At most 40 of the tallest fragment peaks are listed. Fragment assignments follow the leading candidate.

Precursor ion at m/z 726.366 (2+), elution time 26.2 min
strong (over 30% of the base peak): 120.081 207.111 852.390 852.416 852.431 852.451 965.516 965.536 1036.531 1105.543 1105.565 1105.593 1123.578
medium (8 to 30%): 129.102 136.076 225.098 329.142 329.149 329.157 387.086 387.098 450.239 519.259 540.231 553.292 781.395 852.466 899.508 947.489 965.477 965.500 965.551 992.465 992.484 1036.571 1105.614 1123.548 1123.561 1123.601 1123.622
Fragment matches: 329.149 is y2, 450.239 is b5, 852.416 is b9, 965.500 is b10, 1036.531 is b11, 1123.578 is b12, 519.259 is b6-H2O, 947.489 is b10-H2O, 1105.565 is b12-H2O, 553.292 is b12-H2O 2+, 120.081 is F immonium, 136.076 is Y immonium
Interpretation: LAGAHSSLDIASFY (confidence 90%)
Modifications: none | Formula: C66H98N16O21 | Theoretical neutral mass: 1450.7092 Da | Intensity explained: 38% | Taxon: Homo sapiens | Precursor neutral mass: 1450.717 Da | Order taken from the database: L1-H5, S6-D9, F13-Y14

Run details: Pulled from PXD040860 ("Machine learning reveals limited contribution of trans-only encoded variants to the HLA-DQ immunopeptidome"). The sample analysed here came from Homo sapiens. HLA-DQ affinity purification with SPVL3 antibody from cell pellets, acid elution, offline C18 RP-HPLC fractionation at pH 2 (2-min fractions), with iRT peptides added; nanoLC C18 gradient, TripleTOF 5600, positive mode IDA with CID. The sample: run type: fraction series; strain: IHW09060; material: HLA-homozygous B lymphoblastoid cells; medium: RPMI with 15% fetal bovine serum and sodium pyruvate; extract: HLA-DQ-bound peptides (SPVL3 antibody affinity eluate); fraction: RP-HPLC fraction 24. The peptides under study were measured in the absence of a protease digestion step. Acquisition instrument: TripleTOF 5600.